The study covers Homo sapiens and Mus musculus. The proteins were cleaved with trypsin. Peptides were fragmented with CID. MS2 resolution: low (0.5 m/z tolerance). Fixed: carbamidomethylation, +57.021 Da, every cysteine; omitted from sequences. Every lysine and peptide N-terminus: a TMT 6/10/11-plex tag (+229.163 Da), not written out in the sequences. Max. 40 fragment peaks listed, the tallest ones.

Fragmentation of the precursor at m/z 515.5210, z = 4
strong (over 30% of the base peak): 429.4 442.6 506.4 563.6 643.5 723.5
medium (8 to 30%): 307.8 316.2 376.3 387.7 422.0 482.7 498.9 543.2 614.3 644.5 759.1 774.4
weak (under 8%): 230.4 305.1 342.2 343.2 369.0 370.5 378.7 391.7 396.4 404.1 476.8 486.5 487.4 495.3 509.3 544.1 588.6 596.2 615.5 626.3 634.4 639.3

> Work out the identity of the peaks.
y6^2 at 391.7, y7^2 +T at 442.6, y8^2 +L at 498.9, y9^2 +E at 563.6, y9^3 at 376.3, y10^2 +C at 643.5, y10^3 at 429.4, y11^2 +C at 723.5, y11^3 at 482.7, y12^2 +A at 759.1, y12^3 at 506.4, b3 +SPE at 543.2, b4 +A at 614.3, b4^2 at 307.8, b5 +C at 774.4, b5^2 at 387.7, b9^2 at 639.3, b3 13C at 544.1, b4 13C at 615.5

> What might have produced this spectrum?
1) SPEACCELTLQPLRR	near certain

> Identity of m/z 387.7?
Identity of m/z 387.7: b5^2 - the first 5 residues (SPEAC), charge 2+.

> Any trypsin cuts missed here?
Missed sites: 1, after R14.

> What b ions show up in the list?
b3, b4, b5 and b9.

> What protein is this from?
Uroporphyrinogen decarboxylase (UROD, P06132, Homo sapiens), residues 61 to 75; the same sequence is also encoded elsewhere (other genes: 1).